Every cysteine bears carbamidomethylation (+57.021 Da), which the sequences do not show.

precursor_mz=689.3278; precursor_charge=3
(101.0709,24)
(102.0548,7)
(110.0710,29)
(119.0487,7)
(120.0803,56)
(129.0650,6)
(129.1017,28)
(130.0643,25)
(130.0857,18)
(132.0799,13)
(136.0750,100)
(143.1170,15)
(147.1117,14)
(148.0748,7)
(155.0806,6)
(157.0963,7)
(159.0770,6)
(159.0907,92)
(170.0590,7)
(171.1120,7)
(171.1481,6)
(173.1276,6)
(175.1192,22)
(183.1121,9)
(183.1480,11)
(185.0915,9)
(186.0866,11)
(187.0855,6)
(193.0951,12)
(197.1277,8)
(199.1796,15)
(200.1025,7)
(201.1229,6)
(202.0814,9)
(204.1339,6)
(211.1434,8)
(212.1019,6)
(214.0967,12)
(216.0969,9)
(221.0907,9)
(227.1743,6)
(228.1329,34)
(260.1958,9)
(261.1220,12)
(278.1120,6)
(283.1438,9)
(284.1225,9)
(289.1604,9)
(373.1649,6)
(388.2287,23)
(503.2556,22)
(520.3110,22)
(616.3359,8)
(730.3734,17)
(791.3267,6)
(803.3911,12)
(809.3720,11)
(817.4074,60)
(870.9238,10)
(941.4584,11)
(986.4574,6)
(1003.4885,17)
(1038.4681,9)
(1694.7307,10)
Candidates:
* TTQAFSQNNAWSNLDVNR | probable
Molecular formula: C87H132N28O31; Precursor error: +0.1 ppm; Bond coverage: 8 of 17; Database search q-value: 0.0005; Residues whose order the peaks leave open: T1-A10
Marked peaks: 101.0709 immonium Q | 120.0803 immonium F | 159.0907 immonium W | 175.1192 y1 | 185.0915 b2-H2O | 289.1604 y2 | 388.2287 y3 | 503.2556 y4 | 616.3359 y5 | 730.3734 y6 | 817.4074 y7 | 986.4574 y8-NH3 | 1003.4885 y8

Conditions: The protease here was trypsin. What were the spectra measured on? Q Exactive. The software merged each recognised isotope cluster into one peak at charge 1.